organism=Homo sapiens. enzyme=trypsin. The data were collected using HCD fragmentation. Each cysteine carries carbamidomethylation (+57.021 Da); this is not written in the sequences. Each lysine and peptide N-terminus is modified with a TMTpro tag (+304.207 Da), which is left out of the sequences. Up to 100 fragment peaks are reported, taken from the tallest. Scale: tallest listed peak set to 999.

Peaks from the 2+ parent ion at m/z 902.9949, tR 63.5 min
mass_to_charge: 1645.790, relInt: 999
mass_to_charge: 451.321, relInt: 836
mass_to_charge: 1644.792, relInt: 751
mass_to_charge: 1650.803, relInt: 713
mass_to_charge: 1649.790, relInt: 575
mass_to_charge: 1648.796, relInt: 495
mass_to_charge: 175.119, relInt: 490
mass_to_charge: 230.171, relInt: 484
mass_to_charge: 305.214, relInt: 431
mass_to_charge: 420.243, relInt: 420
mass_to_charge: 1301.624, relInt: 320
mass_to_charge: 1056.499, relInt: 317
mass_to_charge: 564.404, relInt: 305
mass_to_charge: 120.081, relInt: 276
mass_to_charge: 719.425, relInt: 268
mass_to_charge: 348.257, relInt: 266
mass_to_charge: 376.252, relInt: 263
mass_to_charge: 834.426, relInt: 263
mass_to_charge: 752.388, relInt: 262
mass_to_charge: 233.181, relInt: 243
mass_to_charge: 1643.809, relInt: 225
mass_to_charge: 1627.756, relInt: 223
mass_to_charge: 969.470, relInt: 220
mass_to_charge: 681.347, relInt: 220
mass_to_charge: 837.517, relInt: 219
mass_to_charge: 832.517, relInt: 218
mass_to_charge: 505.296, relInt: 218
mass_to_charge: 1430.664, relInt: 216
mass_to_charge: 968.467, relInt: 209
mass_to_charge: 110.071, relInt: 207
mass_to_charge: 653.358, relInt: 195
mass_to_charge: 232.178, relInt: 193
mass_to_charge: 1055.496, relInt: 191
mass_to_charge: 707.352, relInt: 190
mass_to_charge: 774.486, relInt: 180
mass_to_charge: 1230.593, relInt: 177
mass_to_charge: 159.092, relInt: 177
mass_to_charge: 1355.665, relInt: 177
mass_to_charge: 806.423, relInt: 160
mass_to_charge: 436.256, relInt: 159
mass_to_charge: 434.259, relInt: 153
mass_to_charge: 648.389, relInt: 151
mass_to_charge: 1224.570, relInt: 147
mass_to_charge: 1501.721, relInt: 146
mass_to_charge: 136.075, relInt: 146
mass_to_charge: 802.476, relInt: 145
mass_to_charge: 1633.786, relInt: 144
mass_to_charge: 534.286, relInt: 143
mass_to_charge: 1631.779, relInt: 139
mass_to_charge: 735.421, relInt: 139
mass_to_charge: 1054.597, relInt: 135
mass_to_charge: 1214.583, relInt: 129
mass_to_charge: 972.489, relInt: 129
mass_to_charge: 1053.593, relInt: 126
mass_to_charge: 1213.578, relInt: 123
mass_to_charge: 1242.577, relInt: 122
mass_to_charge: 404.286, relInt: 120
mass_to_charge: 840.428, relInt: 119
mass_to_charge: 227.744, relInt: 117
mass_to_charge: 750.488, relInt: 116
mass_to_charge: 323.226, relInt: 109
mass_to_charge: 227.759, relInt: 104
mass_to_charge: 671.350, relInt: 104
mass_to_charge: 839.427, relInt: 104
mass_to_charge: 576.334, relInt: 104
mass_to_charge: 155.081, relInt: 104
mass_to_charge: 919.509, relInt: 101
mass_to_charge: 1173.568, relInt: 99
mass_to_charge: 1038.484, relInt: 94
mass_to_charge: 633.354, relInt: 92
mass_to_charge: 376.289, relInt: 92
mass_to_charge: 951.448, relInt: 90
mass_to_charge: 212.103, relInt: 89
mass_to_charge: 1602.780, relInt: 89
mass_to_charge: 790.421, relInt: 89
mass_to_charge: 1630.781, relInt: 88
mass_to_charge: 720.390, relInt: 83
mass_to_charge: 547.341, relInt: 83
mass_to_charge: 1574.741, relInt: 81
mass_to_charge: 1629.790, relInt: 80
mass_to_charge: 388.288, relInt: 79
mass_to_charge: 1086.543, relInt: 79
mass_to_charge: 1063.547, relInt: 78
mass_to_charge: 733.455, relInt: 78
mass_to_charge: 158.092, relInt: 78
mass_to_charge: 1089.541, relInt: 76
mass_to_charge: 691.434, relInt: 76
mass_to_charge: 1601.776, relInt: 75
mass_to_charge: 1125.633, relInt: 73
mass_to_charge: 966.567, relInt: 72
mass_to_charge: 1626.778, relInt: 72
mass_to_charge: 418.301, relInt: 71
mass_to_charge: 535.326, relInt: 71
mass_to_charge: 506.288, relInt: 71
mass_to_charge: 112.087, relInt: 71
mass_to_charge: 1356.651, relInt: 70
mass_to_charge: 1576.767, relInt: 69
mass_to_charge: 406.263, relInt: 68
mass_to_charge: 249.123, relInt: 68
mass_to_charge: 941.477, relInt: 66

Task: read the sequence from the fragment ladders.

The 2+ precursor at m/z 902.9949 corresponds to a neutral mass of 1803.975 Da.

y series, reading in from the C-terminus, initial value water plus a proton (19.018):
y1 451.321: +432.303 = K(+304.21)
y2 564.404: +113.083 = L/I
y3 750.488: +186.084 = W
y4 837.517: +87.029 = S
y5 966.567: +129.050 = E
y6 1053.593: +87.026 = S
From the last y ion to the intact peptide (MH+): 751.39 = a stretch of undetermined residues

b-ion series, N-terminus onward, starting at 1.007 (a proton):
b1 420.243: +419.236 = D with the terminal +304.21
b2 534.286: +114.043 = N
b3 681.347: +147.061 = F
b4 752.388: +71.041 = A
b5 839.427: +87.039 = S
b6 968.467: +129.040 = E
b7 1055.496: +87.029 = S
MH+ less water exceeds the last b ion by 731.48, corresponding to a stretch of undetermined residues

Matched to DNFASESWLK, 1803.965 Da calc. The masses do not tell L from I, so that choice is not read from the ladders.

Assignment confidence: probable
What each peak is: 120.08 [imm(F)], 159.09 [imm(W)], 305.21 [intact tag], 420.24 [b1], 451.32 [y1], 506.29 [a2], 534.29 [b2], 564.40 [y2], 653.36 [a3], 681.35 [b3], 733.46 [y3-NH3], 750.49 [y3], 752.39 [b4], 837.52 [y4], 839.43 [b5], 951.45 [b6-NH3], 966.57 [y5], 968.47 [b6], 969.47 [b6 isotope], 1038.48 [b7-NH3], 1053.59 [y6], 1054.60 [y6 isotope], 1055.50 [b7], 1224.57 [b8-NH3]